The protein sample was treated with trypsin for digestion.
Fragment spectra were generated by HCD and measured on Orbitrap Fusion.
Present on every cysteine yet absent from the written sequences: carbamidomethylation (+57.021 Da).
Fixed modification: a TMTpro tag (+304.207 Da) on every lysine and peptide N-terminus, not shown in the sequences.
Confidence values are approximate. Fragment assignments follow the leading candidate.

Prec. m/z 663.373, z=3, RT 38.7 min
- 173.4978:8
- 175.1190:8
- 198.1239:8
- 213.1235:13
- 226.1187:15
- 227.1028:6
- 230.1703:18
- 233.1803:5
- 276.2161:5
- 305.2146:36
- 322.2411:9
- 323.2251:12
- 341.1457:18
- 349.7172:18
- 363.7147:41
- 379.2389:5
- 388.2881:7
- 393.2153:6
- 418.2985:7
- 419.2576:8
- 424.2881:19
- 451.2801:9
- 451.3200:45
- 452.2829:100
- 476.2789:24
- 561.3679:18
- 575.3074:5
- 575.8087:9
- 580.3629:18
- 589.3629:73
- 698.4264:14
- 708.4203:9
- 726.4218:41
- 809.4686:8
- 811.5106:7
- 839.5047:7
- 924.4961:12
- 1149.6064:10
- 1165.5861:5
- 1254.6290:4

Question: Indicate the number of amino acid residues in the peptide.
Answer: Residue count: 12.

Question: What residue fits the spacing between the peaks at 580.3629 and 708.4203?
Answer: The separation is 128.0574, consistent with glutamine (Q) at residue mass 128.0586.

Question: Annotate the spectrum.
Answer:
mz,ion
451.3200,y1
580.3629,y2
708.4203,y3
809.4686,y4
924.4961,y5
1149.6064,y7
575.3074,y7++
419.2576,b1
476.2789,b2
589.3629,b3
726.4218,b4
363.7147,b4++
839.5047,b5
561.3679,a3
698.4264,a4
811.5106,a5
198.1239,int PQ-CO
226.1187,int PQ
341.1457,int PQD
305.2146,cleaved tag

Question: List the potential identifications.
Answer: NGLHLPQDTQEK
Probability: 99%

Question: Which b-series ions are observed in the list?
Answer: b1, b2, b3, b4 and b5.

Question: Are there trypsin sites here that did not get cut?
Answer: Missed sites: 0.